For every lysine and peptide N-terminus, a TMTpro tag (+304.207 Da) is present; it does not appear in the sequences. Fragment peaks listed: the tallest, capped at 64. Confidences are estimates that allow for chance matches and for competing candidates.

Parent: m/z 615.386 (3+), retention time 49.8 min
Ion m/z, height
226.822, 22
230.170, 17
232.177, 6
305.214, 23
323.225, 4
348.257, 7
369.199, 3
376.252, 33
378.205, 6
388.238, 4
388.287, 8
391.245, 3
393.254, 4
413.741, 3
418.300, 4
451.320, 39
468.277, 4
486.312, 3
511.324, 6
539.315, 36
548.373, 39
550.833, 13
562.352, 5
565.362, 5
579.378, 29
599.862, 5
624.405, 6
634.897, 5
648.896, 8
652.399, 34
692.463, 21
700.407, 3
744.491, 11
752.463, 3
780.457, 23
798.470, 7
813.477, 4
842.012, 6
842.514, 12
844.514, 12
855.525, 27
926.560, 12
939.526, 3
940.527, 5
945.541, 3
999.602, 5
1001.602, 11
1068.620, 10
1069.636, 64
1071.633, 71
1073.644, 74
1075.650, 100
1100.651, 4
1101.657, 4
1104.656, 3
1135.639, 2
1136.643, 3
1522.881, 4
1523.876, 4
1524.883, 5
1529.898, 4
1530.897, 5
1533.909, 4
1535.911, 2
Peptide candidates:
1. YKAEPVPK, 99%
Modifications: only the fixed ones
Chemical formula: C68[13C]21H145N13[15N]6O21
Calculated monoisotopic mass: 1843.1389 Da
Share of listed intensity explained: 20%
Backbone bonds with an ion: 5 of 7
Source protein: Nitroreductase domain-containing protein (Bd0135, Q6MRF2)
Position in protein: 19-26
Residues whose order the peaks leave open: K2-A3, P5-V6
Peak labels:
* 548.37 = y2
* 451.32 = y1
* 855.53 = y5-H2O
* 305.21 = whole tag
* 550.83 = b4++
* 926.56 = y6-H2O
* 744.49 = y4
* 648.90 = b6++
* 1101.66 = b4 13C
* 1100.65 = b4
* 468.28 = b1
* 486.31 = b3++

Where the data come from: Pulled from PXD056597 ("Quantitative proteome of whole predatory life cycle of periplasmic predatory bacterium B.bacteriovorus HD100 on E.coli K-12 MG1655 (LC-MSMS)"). The sample derives from Bdellovibrio bacteriovorus HD100. Recorded for this sample: strain: HD100 and K-12 MG1655; material: cell pellet; genotype: wild type; medium: Ca/HEPES buffer. Enzymatic digestion was performed using trypsin. The peptides were measured on Orbitrap Fusion Lumos.